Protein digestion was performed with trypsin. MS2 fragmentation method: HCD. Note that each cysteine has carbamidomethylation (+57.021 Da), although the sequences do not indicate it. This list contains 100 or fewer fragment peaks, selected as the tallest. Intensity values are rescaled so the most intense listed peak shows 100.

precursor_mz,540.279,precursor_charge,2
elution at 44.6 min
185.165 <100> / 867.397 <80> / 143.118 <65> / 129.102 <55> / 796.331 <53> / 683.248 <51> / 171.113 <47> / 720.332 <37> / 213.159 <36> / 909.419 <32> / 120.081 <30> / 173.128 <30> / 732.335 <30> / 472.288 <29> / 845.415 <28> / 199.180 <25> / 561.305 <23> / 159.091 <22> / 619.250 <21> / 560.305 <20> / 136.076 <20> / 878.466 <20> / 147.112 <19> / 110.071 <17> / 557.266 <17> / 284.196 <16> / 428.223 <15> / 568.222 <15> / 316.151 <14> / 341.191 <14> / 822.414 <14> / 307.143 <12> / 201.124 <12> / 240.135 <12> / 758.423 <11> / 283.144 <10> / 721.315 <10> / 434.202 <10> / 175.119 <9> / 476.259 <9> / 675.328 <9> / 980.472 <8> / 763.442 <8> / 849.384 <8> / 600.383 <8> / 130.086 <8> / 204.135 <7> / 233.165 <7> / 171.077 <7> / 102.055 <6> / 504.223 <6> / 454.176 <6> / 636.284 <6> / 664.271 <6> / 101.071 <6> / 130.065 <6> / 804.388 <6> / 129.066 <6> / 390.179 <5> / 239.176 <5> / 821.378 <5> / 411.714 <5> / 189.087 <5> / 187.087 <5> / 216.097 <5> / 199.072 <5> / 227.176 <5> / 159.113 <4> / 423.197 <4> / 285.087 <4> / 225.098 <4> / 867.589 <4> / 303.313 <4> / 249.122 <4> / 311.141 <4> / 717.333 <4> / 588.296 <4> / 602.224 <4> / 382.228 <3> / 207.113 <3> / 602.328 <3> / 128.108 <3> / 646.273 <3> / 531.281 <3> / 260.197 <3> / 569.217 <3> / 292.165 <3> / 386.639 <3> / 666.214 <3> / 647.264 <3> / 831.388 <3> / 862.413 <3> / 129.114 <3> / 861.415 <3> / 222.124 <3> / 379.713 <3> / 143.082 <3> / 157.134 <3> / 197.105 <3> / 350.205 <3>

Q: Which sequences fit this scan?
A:
#1 VIFYESHGK (confidence 0.99)

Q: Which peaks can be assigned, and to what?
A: imm E 102.055; imm H 110.071; imm F 120.081; y_1-H2O 129.102; y_1-NH3 130.086; imm Y 136.076; y_1 147.112; a_2 185.165; y_2 204.135; b_2 213.159; y_3 341.191; y_4 428.223; y_7++ 434.202; y_5 557.266; y_6 720.332; y_7-H2O 849.384; y_7 867.397; y_8 980.472

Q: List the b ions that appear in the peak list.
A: b2.

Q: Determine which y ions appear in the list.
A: y1, y2, y3, y4, y5, y6, y7 and y8.

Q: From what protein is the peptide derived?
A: Alcohol dehydrogenase 1 (ADH1, P00330, Saccharomyces cerevisiae), residues 10 to 18.

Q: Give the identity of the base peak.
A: That peak, m/z 185.165, is a_2: the first 2 residues (VI), charge 1+, minus CO.